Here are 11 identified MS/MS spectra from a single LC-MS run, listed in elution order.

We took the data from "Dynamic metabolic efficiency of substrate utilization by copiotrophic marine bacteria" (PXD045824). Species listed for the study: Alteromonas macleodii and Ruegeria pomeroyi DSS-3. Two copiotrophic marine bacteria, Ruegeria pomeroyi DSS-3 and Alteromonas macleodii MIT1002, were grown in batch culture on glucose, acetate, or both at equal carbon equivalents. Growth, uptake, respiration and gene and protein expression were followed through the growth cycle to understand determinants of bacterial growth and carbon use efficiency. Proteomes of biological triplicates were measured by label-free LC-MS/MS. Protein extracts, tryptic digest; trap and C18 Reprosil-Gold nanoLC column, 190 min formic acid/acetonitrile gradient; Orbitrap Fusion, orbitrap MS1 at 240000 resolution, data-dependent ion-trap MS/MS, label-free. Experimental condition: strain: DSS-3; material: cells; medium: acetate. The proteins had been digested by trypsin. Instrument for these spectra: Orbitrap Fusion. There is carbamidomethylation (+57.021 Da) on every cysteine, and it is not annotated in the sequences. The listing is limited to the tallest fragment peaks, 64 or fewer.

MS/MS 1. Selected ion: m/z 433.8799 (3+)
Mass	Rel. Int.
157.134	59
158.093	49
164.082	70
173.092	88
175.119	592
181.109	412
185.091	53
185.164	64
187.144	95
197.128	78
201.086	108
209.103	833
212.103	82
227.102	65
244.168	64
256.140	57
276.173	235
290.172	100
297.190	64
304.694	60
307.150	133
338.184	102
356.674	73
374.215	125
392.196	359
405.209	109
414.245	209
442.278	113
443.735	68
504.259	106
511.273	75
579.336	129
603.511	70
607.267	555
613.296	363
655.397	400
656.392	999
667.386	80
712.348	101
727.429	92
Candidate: GSMQLAGGSHAQR
P(correct): 0.90
Formula: C51H86N20O18S | Protein: Tetratricopeptide repeat protein 38 (SPO2887, Q5LPG1) | Taxon: Ruegeria pomeroyi
Labelled peaks:
158.09,y1-NH3+
175.12,y1+
256.14,y4++
356.67,y7++
374.22,y3+
392.20,y8++
504.26,y10-NH3++
511.27,y4+
613.30,y12-NH3++
712.35,y7+

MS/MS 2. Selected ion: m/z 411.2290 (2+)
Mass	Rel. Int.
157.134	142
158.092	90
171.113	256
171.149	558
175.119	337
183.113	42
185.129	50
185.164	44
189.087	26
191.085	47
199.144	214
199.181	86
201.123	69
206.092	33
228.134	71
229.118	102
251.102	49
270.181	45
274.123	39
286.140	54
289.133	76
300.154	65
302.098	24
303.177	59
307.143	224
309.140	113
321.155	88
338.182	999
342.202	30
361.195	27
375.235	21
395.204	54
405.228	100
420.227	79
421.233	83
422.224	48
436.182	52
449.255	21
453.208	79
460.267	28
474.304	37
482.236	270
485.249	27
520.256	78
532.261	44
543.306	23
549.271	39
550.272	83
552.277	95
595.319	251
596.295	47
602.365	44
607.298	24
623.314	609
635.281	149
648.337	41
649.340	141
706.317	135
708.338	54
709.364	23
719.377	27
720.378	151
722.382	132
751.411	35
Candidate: VVAVDYR
P(correct): 0.99
Formula: C37H60N10O11 | Protein: Lipase, putative (SPO3002, Q5LP48) | Taxon: Ruegeria pomeroyi
Labelled peaks:
158.09,y1-NH3+
171.11,int VA
171.15,a2+
175.12,y1+
199.14,b2+
270.18,b3+
286.14,int AVD
321.16,y2-NH3+
338.18,y2+
436.18,y3-NH3+
453.21,y3+
552.28,y4+
623.31,y5+
722.38,y6+
Apparently also in the isolation window: LADDVMR (2+, m/z 410.20): b2+ 185.13, b3+ 300.15, y3+ 405.23, y4+ 520.26, y5+ 635.28, y6+ 706.32

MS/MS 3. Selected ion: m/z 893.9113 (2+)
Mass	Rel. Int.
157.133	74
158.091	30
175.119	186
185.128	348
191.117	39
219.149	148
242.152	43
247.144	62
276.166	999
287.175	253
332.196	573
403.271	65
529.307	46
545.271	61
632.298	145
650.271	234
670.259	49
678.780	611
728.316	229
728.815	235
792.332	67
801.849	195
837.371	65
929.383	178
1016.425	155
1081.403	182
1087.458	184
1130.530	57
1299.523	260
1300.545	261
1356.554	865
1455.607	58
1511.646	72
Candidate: IAFVGPDASHCSGPDTR
P(correct): 0.99
Formula: C75H115N23O26S | Protein: Adenine deaminase (ade, Q5LM18) | Taxon: Ruegeria pomeroyi
Labelled peaks:
157.13,a2+
158.09,y1-NH3+
175.12,y1+
185.13,b2+
219.15,int FV-CO
247.14,int FV
276.17,y2+
332.20,b3+
545.27,y5+
632.30,y6+
650.27,y12++
678.78,y13++
728.32,y14++
728.82,y14++ M+1
792.33,y7+
801.85,y15++
837.37,y16++
929.38,y8+
1016.43,y9+
1087.46,y10+
1299.52,y12+
1356.55,y13+
1455.61,y14+
1511.65,b15+

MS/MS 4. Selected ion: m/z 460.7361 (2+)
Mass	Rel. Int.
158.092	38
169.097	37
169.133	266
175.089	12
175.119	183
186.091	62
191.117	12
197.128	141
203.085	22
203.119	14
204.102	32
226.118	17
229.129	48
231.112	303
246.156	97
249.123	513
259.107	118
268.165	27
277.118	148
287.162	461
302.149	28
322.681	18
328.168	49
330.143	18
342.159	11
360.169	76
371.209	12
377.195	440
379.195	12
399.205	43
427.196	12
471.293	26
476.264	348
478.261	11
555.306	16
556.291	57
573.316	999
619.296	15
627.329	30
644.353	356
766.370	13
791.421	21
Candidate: EFAPVMAR
P(correct): 0.99
Formula: C41H65N11O11S | Protein: 2-dehydro-3-deoxyphosphooctonate aldolase (kdsA, Q5LUV5) | Taxon: Ruegeria pomeroyi
Labelled peaks:
158.09,y1-NH3+
169.10,int AP
169.13,int PV-CO
175.09,int MA-CO
175.12,y1+
197.13,int PV
203.09,int MA
229.13,y2-NH3+
246.16,y2+
249.12,a2+
259.11,b2-H2O+
268.17,int APV
277.12,b2+
287.16,y5++
322.68,y6++
328.17,int PVM
330.14,b3-H2O+
360.17,y3-NH3+
377.20,y3+
399.21,int APVM
427.20,b4-H2O+
476.26,y4+
556.29,y5-NH3+
573.32,y5+
627.33,y6-NH3+
644.35,y6+
791.42,y7+

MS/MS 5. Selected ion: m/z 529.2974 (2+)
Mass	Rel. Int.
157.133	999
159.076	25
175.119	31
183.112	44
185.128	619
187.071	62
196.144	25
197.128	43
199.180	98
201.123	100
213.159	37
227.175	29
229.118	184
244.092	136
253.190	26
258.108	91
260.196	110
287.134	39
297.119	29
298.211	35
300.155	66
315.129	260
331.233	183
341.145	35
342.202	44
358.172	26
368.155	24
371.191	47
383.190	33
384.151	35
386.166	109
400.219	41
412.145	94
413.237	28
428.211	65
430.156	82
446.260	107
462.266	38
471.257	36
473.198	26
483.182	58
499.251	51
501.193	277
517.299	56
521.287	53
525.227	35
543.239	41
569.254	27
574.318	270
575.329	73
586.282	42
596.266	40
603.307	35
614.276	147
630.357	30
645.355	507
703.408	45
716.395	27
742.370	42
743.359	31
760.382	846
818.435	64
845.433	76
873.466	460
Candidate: ALIDAGADAIK
P(correct): 0.99
Formula: C46H80N12O16 | Protein: Inosine-5'-monophosphate dehydrogenase (guaB, Q5LRT5) | Taxon: Ruegeria pomeroyi
Labelled peaks:
157.13,a2+
159.08,int DA-CO
185.13,b2+
187.07,int DA
199.18,int LI-CO
201.12,int ID-CO
227.18,int LI
229.12,int ID
244.09,int DAG
258.11,int ADA
260.20,y2+
298.21,b3+
300.16,int IDA
315.13,int DAGA
331.23,y3+
342.20,int LID
371.19,int ADAI
413.24,b4+
446.26,y4+
517.30,y5+
574.32,y6+
645.36,y7+
742.37,y8-H2O+
743.36,y8-NH3+
760.38,y8+
873.47,y9+

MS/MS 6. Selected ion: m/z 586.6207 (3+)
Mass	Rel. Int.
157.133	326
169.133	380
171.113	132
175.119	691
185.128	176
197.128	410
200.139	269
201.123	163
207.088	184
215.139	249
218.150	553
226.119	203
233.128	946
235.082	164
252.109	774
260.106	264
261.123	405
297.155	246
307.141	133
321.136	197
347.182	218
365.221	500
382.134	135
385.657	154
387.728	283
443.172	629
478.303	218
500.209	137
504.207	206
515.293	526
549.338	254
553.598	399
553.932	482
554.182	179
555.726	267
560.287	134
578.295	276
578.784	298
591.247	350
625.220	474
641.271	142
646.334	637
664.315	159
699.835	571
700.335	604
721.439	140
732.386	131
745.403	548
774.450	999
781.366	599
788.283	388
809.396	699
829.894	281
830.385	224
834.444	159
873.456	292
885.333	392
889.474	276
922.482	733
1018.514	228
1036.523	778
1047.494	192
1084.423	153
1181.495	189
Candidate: VPYAGDHEDPQALFAK
P(correct): 0.99
Formula: C80H116N20O25 | Protein: Aminotransferase, classes I and II (SPO3027, Q5LP25) | Taxon: Ruegeria pomeroyi
Labelled peaks:
169.13,a2+
197.13,b2+
200.14,y2-H2O+
201.12,y2-NH3+
218.15,y2+
297.16,int PQA
365.22,y3+
382.13,int DHE
387.73,y7++
478.30,y4+
504.21,int PYAGD
549.34,y5+
553.60,y15+++
553.93,y15+++ M+1
578.30,y10++
641.27,int PYAGDH
664.32,y12++
699.84,y13++
700.34,y13++ M+1
774.45,y7+
781.37,y14++
829.89,y15++
889.47,y8+
1018.51,y9+

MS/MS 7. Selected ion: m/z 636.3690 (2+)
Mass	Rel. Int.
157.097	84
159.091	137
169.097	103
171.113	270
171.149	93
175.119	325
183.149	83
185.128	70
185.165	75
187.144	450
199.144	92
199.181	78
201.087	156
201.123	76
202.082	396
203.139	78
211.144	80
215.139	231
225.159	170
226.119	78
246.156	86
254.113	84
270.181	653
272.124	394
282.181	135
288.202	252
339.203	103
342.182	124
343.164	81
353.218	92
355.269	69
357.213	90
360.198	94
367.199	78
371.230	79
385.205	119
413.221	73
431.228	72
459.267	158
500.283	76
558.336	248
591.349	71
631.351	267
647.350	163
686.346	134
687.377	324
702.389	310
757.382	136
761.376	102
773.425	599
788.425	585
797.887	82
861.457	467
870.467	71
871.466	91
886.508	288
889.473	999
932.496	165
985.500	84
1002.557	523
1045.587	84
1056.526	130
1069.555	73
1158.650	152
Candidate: IGVLTTEVVNAR
P(correct): 0.99
Formula: C55H98N16O18 | Protein: Bifunctional NAD(P)H-hydrate repair enzyme (nnrD, Q5LR39) | Taxon: Ruegeria pomeroyi
Labelled peaks:
171.11,b2+
175.12,y1+
246.16,y2+
270.18,b3+
360.20,y3+
371.23,int GVLT
459.27,y4+
558.34,y5+
687.38,y6+
788.43,y7+
871.47,y8-H2O+
889.47,y8+
1002.56,y9+
1158.65,y11+

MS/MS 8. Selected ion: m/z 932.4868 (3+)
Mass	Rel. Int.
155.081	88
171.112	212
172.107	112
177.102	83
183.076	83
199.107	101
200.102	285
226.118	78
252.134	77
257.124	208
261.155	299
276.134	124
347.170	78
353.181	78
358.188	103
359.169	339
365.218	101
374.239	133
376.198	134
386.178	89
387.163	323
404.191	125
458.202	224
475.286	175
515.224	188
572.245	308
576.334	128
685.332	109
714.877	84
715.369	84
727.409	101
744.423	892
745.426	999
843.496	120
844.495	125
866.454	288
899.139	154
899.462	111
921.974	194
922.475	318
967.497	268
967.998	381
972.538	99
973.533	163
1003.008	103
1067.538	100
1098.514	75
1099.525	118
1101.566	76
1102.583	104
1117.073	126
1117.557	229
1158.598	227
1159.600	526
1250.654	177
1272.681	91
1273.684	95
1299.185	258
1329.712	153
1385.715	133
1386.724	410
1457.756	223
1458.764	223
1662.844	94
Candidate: TPPPAVVEAPPVPDTDRPQGAAMLAAAR
P(correct): 0.90
Formula: C122H199N35O38S | Protein: TIGR01620 family protein (SPO3140, Q5LNR3) | Taxon: Ruegeria pomeroyi
Labelled peaks:
171.11,a2+
199.11,b2+
714.88,y14++
866.45,y26+++
967.50,y19++
968.00,y19++ M+1
1003.01,y20++
1067.54,y21++
1117.07,y22++
1250.65,y25++
1299.19,y26++

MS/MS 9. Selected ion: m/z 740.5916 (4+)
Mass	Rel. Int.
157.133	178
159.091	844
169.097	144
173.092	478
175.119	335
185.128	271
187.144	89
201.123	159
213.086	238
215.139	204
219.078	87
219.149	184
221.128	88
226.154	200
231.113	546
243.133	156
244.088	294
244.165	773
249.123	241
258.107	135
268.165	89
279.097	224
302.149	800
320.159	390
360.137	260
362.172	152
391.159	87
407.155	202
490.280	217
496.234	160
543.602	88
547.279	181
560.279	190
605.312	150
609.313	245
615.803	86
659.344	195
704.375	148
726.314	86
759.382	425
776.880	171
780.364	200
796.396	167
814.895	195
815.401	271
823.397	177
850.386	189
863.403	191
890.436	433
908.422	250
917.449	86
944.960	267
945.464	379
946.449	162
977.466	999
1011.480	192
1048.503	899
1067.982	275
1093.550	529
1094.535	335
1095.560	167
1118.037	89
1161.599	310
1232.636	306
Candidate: TAYDQFVDMGWQSLSHPAEHGGMGLPK
P(correct): 0.90
Formula: C131H191N35O40S2 | Protein: 3-methylmercaptopropionyl-CoA dehydrogenase (dmdC, Q5LLW7) | Taxon: Ruegeria pomeroyi
Labelled peaks:
159.09,imm. W
173.09,b2+
226.15,y2-H2O+
244.17,y2+
268.17,int GLP
362.17,int FVD
391.16,int DQF
407.16,int YDQ
547.28,y11++
615.80,y12++
659.34,y7+
726.31,b6+
759.38,y15++
814.90,y16-NH3++
815.40,y16-NH3++ M+1
823.40,y16++
908.42,y9-NH3+
944.96,y18++
945.46,y18++ M+1
1067.98,y20++
1093.55,y11+

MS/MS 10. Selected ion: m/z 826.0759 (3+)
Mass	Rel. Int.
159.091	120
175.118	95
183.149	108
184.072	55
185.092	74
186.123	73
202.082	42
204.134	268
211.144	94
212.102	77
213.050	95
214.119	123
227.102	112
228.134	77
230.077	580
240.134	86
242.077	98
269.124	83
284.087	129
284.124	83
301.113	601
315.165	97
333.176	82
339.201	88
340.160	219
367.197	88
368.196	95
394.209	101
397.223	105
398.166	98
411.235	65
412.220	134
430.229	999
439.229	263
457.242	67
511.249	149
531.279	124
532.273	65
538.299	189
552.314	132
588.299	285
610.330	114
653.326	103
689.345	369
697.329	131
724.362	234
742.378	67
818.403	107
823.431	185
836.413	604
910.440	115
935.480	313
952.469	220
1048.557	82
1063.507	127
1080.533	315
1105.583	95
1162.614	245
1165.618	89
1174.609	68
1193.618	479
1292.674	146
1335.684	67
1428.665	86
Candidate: NDAPLWGGVMTTAGGLVFTGTPEGK
P(correct): 0.99
Formula: C110H170N28O35S | Protein: Quinoprotein ethanol dehydrogenase (SPO1508, Q5LTA6) | Taxon: Ruegeria pomeroyi
Labelled peaks:
159.09,imm. W
183.15,int PL-CO
186.12,y2-H2O+
202.08,a2+
204.13,y2+
211.14,int PL
213.05,b2-NH3+
214.12,int GGV
227.10,int PE
228.13,int GGL
230.08,b2+
284.09,b3-NH3+
284.12,int DAP
301.11,b3+
315.17,y3-H2O+
333.18,y3+
397.22,int PLW
398.17,b4+
412.22,y4-H2O+
430.23,y4+
511.25,b5+
531.28,y5+
588.30,y6+
610.33,int PLWGGV
689.35,y7+
697.33,b6+
818.40,y8-H2O+
836.41,y8+
910.44,b9+
935.48,y9+
1048.56,y10+
1105.58,y11+
1162.61,y12+
1428.67,b15+

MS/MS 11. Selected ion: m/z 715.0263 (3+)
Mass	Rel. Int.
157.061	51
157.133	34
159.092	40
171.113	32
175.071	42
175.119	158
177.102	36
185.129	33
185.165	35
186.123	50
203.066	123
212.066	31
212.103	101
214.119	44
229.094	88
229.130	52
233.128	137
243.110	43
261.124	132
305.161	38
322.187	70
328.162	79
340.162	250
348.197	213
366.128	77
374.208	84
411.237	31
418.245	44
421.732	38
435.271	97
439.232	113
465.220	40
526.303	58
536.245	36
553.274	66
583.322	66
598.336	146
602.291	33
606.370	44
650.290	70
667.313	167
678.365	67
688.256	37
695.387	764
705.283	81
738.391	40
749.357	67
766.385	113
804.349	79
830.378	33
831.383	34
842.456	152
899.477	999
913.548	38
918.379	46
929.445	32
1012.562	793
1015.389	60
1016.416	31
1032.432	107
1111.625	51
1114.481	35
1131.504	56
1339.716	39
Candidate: SDYPNQVNNVLGFPYLFR
P(correct): 0.99
Formula: C100H143N25O28 | Protein: NADP-dependent malic enzyme (maeB, Q5LWG9) | Taxon: Ruegeria pomeroyi
Labelled peaks:
171.11,int LG
175.07,a2+
175.12,y1+
186.12,int VN-CO
203.07,b2+
212.10,int PN
214.12,int VN
229.09,int NN
233.13,int YP-CO
243.11,int NQ
261.12,int YP
305.16,y2-NH3+
322.19,y2+
328.16,int VNN
340.16,int PNQ
348.20,y5++
366.13,b3+
374.21,int PYL
418.25,y3-NH3+
421.73,y6++
435.27,y3+
439.23,int PNQV
553.27,int PNQVN
598.34,y4+
667.31,int PNQVNN
678.37,y5-NH3+
688.26,b6-NH3+
695.39,y5+
705.28,b6+
804.35,b7+
842.46,y6+
899.48,y7+
1012.56,y8+
1032.43,b9+
1111.63,y9+
1114.48,b10-NH3+
1131.50,b10+
1339.72,y11+